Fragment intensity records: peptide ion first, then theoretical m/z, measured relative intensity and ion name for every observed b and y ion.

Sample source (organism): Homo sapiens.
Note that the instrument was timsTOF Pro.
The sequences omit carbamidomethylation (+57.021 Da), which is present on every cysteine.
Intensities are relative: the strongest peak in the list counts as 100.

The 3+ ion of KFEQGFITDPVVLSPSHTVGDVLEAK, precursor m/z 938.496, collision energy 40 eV
276.171;13 (b2)
347.193;66 (y3)
460.277;87 (y4)
533.272;61 (b4)
533.764;27 (b9++)
534.788;60 (y10++)
559.345;12 (y5)
582.290;58 (b10++)
626.830;63 (y12++)
631.824;74 (b11++)
670.346;71 (y13++)
681.359;100 (b12++)
726.888;80 (y14++)
731.393;63 (y7)
737.362;27 (b6)
737.901;47 (b13++)
781.417;53 (b14++)
825.957;51 (y16++)
850.446;66 (b7)
873.459;23 (b16++)
874.483;41 (y17++)
931.509;23 (y9)
931.997;43 (y18++)
941.989;26 (b17++)
951.493;97 (b8)
982.520;25 (y19++)
992.512;11 (b18++)
1066.520;36 (b9)
1112.597;40 (y21++)
1141.107;75 (y22++)
1155.600;33 (y11)
1163.573;12 (b10)
1177.605;33 (b22++)
1252.653;22 (y12)
1262.642;41 (b11)
1269.658;57 (y24++)
1298.668;25 (b24++)
1361.710;11 (b12)

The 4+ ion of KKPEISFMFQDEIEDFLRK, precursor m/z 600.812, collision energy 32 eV
257.197;54 (b2)
303.214;100 (y2)
404.222;93 (y6++)
416.298;41 (y3)
460.764;47 (y7++)
481.262;57 (b8++)
483.293;65 (b4)
525.285;19 (y8++)
554.797;31 (b9++)
563.366;60 (y4)
582.798;47 (y9++)
596.377;38 (b5)
646.828;31 (y10++)
676.339;67 (b11++)
678.393;65 (y5)
683.409;50 (b6)
720.362;58 (y11++)
740.861;27 (b12++)
785.882;38 (y12++)
807.436;92 (y6)
830.477;36 (b7)
859.416;41 (y13++)
920.520;34 (y7)
959.474;10 (y15++)
961.518;46 (b8)
1049.563;37 (y8)
1108.586;24 (b9)
1164.589;19 (y9)
1292.648;37 (y10)

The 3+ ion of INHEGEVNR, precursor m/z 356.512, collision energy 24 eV
289.162;9 (y2)
365.193;21 (b3)
388.230;36 (y3)
390.188;63 (b7++)
420.702;80 (y7++)
517.273;80 (y4)
551.257;34 (b5)
574.294;100 (y5)
703.337;81 (y6)
840.396;47 (y7)

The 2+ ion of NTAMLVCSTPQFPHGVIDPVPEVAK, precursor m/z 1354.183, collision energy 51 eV
287.135;59 (b3)
418.175;49 (b4)
446.261;39 (y4)
531.260;36 (b5)
543.314;100 (y5)
642.382;39 (y6)
739.435;77 (y7)
854.462;16 (y8)
877.391;41 (b8)
1123.636;50 (y11)

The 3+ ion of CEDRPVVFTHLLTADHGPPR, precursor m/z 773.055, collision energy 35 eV
369.224;84 (y3)
426.246;14 (y4)
428.703;49 (b7++)
482.254;57 (y9++)
561.209;14 (b4)
563.305;36 (y5)
607.325;91 (y11++)
621.290;72 (b10++)
657.849;83 (y12++)
677.832;48 (b11++)
678.332;59 (y6)
734.374;69 (b12++)
749.369;40 (y7)
757.330;65 (b6)
850.417;12 (y8)
877.930;100 (b15++)
946.460;48 (b16++)
963.501;12 (y9)
1003.467;77 (b8)
1014.542;25 (y18++)
1241.573;33 (b10)

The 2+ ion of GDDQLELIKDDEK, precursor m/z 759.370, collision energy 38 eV
276.155;31 (y2)
391.182;67 (y3)
416.141;100 (b4)
506.209;70 (y4)
529.225;43 (b5)
634.304;87 (y5)
658.268;71 (b6)
747.388;97 (y6)
771.352;76 (b7)
860.472;94 (y7)
884.436;20 (b8)
989.515;29 (y8)
1102.599;60 (y9)

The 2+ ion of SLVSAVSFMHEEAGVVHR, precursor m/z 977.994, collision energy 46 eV
312.178;45 (y2)
387.224;98 (b4)
411.246;70 (y3)
458.261;73 (b5)
510.315;100 (y4)
557.329;38 (b6)
567.336;85 (y5)
638.373;95 (y6)
644.361;60 (b7)
767.416;88 (y7)
896.458;83 (y8)
922.470;17 (b9)
1033.517;37 (y9)
1059.529;45 (b10)
1164.558;72 (y10)
1188.572;17 (b11)
1398.658;18 (y12)
1497.727;33 (y13)

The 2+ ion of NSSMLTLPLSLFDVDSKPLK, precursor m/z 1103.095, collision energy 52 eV
289.114;21 (b3)
357.250;100 (y3)
420.155;46 (b4)
485.345;37 (y4)
533.239;41 (b5)
572.377;61 (y5)
634.286;50 (b6)
687.404;29 (y6)
747.371;32 (b7)
786.472;40 (y7)
844.423;49 (b8)
901.499;39 (y8)
1044.539;72 (b10)
1161.651;21 (y10)
1248.683;55 (y11)
1304.692;10 (b12)
1361.767;29 (y12)
1458.820;78 (y13)
1518.787;10 (b14)

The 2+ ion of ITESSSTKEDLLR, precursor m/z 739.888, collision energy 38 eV
215.139;36 (b2)
344.182;45 (b3)
401.287;95 (y3)
431.214;32 (b4)
516.314;36 (y4)
518.246;26 (b5)
605.278;30 (b6)
645.357;100 (y5)
706.325;7 (b7)
773.452;14 (y6)
834.420;24 (b8)
874.499;24 (y7)
961.531;37 (y8)
963.463;10 (b9)
1048.563;24 (y9)
1078.490;45 (b10)
1135.595;39 (y10)
1264.638;28 (y11)
1365.686;28 (y12)

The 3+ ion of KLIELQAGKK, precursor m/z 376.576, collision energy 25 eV
242.186;60 (b2)
275.208;58 (y2)
332.229;33 (y3)
355.270;33 (b3)
403.266;100 (y4)
484.313;64 (b4)
531.325;8 (y5)
597.397;47 (b5)
644.409;48 (y6)
773.452;20 (y7)
886.536;49 (y8)

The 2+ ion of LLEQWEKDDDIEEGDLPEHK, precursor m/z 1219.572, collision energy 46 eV
510.267;47 (y4)
623.351;100 (y5)
799.398;100 (b6)
924.442;47 (y8)
1042.520;96 (b8)

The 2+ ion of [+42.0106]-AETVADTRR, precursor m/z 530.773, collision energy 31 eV
243.098;100 (b2)
331.220;56 (y2)
344.145;66 (b3)
432.268;58 (y3)
443.214;40 (b4)
514.251;15 (b5)
547.295;40 (y4)
618.332;66 (y5)
717.400;49 (y6)
818.448;38 (y7)
886.427;31 (b8)
947.490;27 (y8)

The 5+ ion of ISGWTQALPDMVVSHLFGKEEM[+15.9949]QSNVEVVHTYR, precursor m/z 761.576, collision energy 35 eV
201.123;7 (b2)
258.145;54 (b3)
288.648;57 (y4++)
338.182;51 (y2)
439.230;52 (y3)
444.224;8 (b4)
452.238;97 (y7++)
501.772;20 (y8++)
545.272;67 (b5)
576.289;100 (y4)
602.309;32 (y10++)
666.339;56 (y11++)
673.330;31 (b6)
675.357;30 (y5)
739.856;32 (y12++)
744.367;39 (b7)
774.426;50 (y6)
811.903;34 (b15++)
857.452;28 (b8)
868.899;23 (y14++)
903.468;31 (y7)
932.947;53 (y15++)
941.980;18 (b17++)
1002.537;8 (y8)
1034.538;33 (b19++)
1034.991;36 (y17++)
1069.531;26 (b10)
1091.533;42 (y18++)
1099.059;10 (b20++)
1116.580;47 (y9)
1160.063;39 (y19++)
1163.580;17 (b21++)
1203.579;17 (y20++)
1203.612;19 (y10)
1253.113;7 (y21++)

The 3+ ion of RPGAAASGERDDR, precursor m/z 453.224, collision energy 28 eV
290.146;100 (y2)
382.220;45 (b4)
405.173;30 (y3)
453.257;20 (b5)
477.249;36 (b10++)
488.726;35 (y9++)
524.244;8 (y10++)
524.294;28 (b6)
534.763;40 (b11++)
552.755;34 (y11++)
592.276;17 (b12++)
601.281;44 (y12++)
668.347;26 (b8)
797.390;25 (b9)